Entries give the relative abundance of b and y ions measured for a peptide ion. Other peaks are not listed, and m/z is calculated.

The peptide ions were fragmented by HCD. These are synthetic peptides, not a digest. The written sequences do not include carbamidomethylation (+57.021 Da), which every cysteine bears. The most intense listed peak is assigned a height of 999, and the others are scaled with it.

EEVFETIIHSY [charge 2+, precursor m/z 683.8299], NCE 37
182.081 47 y1+
259.092 999 b2+
269.113 84 y2+
358.161 126 b3+
406.172 924 y3+
505.229 12 b4+
519.256 221 y4+
632.340 64 y5+
733.388 175 y6+
862.430 129 y7+
1009.499 116 y8+
1108.567 28 y9+

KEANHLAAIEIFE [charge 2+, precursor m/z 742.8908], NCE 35
148.060 255 y1+
258.145 12 b2+
295.129 999 y2+
329.182 13 b3+
347.188 94 b6++
382.706 312 b7++
408.213 30 y3+
418.225 808 b8++
443.225 21 b4+
474.767 360 b9++
539.288 784 b10++
580.284 134 b5+
595.830 94 b11++
669.364 8 b12++
693.368 191 b6+
764.405 178 b7+
835.442 371 b8+
948.526 220 b9+
1077.569 514 b10+
1190.653 175 b11+
1337.721 7 b12+
1356.679 7 y12+

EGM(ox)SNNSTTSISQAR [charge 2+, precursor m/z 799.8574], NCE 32
175.119 153 y1+
187.071 28 b2+
246.156 198 y2+
334.107 157 b3+
374.215 175 y3+
421.139 37 b4+
461.247 999 y4+
535.182 33 b5+
574.331 233 y5+
649.225 33 b6+
661.363 558 y6+
706.825 15 y13++
735.336 14 y14++
736.257 16 b7+
762.410 563 y7+
837.304 11 b8+
863.458 579 y8+
938.352 10 b9+
950.490 653 y9+
1064.533 505 y10+
1178.576 249 y11+
1265.608 372 y12+